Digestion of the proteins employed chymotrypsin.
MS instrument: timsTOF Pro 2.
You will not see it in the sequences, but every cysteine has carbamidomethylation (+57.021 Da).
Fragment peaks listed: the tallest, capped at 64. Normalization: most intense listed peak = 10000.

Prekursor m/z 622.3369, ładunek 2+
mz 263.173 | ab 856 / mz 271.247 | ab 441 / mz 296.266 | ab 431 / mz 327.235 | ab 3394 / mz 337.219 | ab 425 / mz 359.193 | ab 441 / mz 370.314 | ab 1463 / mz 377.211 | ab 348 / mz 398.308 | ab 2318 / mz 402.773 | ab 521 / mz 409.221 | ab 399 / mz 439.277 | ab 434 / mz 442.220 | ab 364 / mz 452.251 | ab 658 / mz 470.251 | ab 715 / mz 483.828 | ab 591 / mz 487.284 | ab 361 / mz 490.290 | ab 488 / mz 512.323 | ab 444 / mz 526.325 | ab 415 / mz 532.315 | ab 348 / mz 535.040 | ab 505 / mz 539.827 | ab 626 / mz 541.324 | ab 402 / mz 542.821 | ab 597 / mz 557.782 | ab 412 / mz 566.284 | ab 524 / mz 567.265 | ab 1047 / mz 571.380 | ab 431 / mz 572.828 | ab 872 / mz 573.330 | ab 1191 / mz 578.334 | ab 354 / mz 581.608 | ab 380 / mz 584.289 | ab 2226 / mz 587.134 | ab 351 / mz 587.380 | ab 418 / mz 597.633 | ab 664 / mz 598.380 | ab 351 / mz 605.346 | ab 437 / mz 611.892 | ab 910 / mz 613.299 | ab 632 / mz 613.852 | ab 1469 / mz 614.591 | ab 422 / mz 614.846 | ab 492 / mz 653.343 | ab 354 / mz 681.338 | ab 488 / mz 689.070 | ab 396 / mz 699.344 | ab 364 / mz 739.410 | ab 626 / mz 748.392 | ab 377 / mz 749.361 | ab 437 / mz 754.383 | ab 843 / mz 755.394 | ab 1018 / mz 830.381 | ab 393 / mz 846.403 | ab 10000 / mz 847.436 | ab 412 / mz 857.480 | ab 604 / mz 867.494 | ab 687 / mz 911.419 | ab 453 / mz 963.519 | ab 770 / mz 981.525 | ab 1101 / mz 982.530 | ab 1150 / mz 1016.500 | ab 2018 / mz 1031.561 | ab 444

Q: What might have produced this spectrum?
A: VKGIPEDKNPF
How sure: confident

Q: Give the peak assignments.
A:
739.41 b7
749.36 y6
846.40 y7
867.49 b8
963.52 b9-H2O
981.53 b9
982.53 b9 isotope
1016.50 y9

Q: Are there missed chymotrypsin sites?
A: Zero missed sites.